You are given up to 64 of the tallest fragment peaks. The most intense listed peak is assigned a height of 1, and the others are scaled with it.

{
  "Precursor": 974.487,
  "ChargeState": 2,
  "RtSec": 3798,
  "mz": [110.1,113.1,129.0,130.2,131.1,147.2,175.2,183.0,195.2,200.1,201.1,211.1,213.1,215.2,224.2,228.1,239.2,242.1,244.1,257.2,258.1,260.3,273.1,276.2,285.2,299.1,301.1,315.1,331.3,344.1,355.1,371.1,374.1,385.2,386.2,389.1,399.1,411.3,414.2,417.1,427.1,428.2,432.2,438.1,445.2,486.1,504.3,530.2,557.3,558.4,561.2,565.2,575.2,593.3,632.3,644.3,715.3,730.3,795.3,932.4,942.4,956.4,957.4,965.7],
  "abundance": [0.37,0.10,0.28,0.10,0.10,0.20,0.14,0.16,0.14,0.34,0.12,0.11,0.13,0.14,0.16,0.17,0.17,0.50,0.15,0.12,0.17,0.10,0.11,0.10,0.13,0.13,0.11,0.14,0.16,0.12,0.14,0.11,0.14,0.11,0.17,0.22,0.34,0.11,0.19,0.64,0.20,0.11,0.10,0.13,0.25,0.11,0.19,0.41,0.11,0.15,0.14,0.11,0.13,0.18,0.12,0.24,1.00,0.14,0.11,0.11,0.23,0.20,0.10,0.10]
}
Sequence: [Acetyl]-AQITHFFEHYKDLEK
Certainty: more likely than not
Measured neutral mass: 1946.959 Da
Annotated peaks:
| m/z | ion |
|---|---|
| 147.2 | y1 |
| 276.2 | y2 |
| 389.1 | y3 |
| 504.3 | y4 |
| 632.3 | y5 |
| 795.3 | y6 |
| 932.4 | y7 |
| 242.1 | b2 |
| 355.1 | b3 |
| 593.3 | b5 |
| 224.2 | b2-H2O |
| 438.1 | b4-H2O |
| 575.2 | b5-H2O |
| 565.2 | a5 |
| 965.7 | parent-H2O 2+ |
| 110.1 | Imm-H |

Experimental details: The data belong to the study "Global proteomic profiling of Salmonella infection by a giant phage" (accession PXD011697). Species of origin: Salmonella phage SPN3US. The sample: material: cells; medium: M9CA medium with glucose. Proteolysis was carried out with trypsin. The instrument in this experiment was Orbitrap Fusion Lumos. Fragments were measured at unit resolution, so match them within 0.5 m/z.